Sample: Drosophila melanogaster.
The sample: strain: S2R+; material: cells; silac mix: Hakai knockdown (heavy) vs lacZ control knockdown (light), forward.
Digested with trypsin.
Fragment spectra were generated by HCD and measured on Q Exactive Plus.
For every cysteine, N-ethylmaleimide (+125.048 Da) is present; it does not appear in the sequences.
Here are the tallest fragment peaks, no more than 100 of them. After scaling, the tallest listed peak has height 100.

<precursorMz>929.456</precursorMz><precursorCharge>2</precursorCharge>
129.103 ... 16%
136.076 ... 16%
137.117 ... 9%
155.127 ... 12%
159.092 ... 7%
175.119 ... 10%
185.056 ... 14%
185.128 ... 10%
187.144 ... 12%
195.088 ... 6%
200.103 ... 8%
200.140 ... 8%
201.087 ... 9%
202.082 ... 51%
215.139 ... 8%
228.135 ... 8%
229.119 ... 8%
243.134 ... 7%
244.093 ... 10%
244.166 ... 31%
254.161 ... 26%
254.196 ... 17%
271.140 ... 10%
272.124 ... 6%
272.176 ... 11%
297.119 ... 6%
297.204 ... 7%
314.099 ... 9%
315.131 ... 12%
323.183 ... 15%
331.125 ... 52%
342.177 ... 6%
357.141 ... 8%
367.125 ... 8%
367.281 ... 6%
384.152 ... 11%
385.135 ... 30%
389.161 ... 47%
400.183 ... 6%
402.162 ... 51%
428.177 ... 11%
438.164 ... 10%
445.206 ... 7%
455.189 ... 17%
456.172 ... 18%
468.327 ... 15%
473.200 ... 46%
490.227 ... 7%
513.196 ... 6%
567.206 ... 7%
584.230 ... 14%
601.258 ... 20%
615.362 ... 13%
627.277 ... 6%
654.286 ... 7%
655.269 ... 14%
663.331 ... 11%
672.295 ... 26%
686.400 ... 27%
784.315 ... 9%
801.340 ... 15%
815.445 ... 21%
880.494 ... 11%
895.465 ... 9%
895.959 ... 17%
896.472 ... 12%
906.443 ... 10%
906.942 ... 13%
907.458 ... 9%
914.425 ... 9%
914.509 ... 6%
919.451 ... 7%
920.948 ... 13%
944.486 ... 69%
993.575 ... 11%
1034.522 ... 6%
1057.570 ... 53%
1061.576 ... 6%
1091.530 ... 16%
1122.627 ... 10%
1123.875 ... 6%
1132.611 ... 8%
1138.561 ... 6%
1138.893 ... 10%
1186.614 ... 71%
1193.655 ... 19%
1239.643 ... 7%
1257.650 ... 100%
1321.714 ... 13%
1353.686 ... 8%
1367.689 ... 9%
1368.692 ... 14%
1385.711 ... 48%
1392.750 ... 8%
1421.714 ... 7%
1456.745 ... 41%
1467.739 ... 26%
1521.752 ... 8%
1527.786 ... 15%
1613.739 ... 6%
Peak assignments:
1257.650	y11
1186.614	y10
944.486	y8
1057.570	y9
331.125	b3
202.082	b2
402.162	b4
1385.711	y12
473.200	b5
1456.745	y13
385.135	b4-NH3
686.400	y6
672.295	b7
815.445	y7
601.258	b6
1193.655	y11-CH4SO
456.172	b5-NH3
254.196	y2
455.189	b5-H2O
468.327	y4
801.340	b8
1527.786	y14
655.269	b7-NH3
584.230	b6-NH3
1368.692	y12-NH3
185.056	b2-NH3
920.948	precursor-NH3²⁺
1321.714	y12-CH4SO
615.362	y5
187.144	int TI-CO
315.131	int NEA
155.127	y1
880.494	y8-CH4SO
993.575	y9-CH4SO
384.152	b4-H2O
244.093	int NE
271.140	int AAQ
137.117	y1-H2O
201.087	int EA
1367.689	y12-H2O
784.315	b8-NH3
914.425	b9
314.099	b3-NH3
215.139	int TI
200.103	int AQ
1392.750	y13-CH4SO
1239.643	y11-H2O
243.134	int EI
654.286	b7-H2O
445.206	a5
367.281	y3
272.124	int EAA
342.177	int AAQA
400.183	int EAAQ
297.119	int NEA-H2O
Top candidate: SNEAAQAEIEEAM(+15.99)TIVK(+8.01)
P(correct): 99%
Mods: oxidation on M13 and a heavy SILAC label on K17; Chemical formula: C70[13C]6H128N18[15N]2O31S; Monoisotopic mass: 1856.8917 Da; Intensity explained: 69%; Protein: Splicing factor SRp54 (Srp54, O61646); Residues: 246-262; Protein's organism: Drosophila melanogaster; Observed mass: 1856.897 Da